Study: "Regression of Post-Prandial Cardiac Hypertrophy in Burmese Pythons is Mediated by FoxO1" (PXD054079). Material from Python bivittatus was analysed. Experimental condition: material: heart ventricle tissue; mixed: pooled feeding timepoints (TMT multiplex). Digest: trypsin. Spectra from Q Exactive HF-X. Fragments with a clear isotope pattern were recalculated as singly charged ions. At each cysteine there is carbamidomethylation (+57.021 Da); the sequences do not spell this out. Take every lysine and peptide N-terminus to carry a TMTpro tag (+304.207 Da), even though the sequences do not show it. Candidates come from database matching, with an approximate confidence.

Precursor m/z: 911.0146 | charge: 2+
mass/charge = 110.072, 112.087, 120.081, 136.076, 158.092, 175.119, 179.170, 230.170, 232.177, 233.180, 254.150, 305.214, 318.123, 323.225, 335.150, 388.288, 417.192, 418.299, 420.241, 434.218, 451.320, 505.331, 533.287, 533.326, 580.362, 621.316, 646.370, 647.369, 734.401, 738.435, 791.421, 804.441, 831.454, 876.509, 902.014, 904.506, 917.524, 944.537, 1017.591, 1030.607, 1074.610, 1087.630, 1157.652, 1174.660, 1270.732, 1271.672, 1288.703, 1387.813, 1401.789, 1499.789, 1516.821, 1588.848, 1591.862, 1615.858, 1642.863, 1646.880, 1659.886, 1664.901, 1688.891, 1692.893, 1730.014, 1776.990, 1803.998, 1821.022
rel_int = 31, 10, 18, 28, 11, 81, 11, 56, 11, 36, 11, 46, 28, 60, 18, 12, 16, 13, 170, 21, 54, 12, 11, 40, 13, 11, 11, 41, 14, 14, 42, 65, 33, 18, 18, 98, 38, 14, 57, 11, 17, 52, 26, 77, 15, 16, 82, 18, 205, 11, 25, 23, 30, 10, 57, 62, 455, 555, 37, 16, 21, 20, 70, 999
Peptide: DINSGLIGTLVVCR
Confidence: high, 99%
Mods: only the fixed ones
Calculated monoisotopic mass: 1820.0151 Da
Error: -0.2 ppm
Share of listed intensity explained: 57%
Bond coverage: 13 of 13
Species: Python bivittatus
Measured neutral mass: 1820.015 Da
Peak identities:
imm. R-NH3 112.09
y1-NH3 158.09
y1 175.12
cleaved tag 305.21
y2-NH3 318.12
y2 335.15
y3-NH3 417.19
b1 420.24
y3 434.22
a2 505.33
y4 533.29
b2 533.33
y5 646.37
b3 647.37
b4 734.40
b5 791.42
y7 804.44
a6 876.51
parent-H2O^2 902.01
b6 904.51
y8 917.52
b7 1017.59
y9 1030.61
b8 1074.61
y10 1087.63
b9-H2O 1157.65
y11 1174.66
b10-H2O 1270.73
y12-NH3 1271.67
y12 1288.70
b11 1387.81
y13 1401.79
parent 1821.02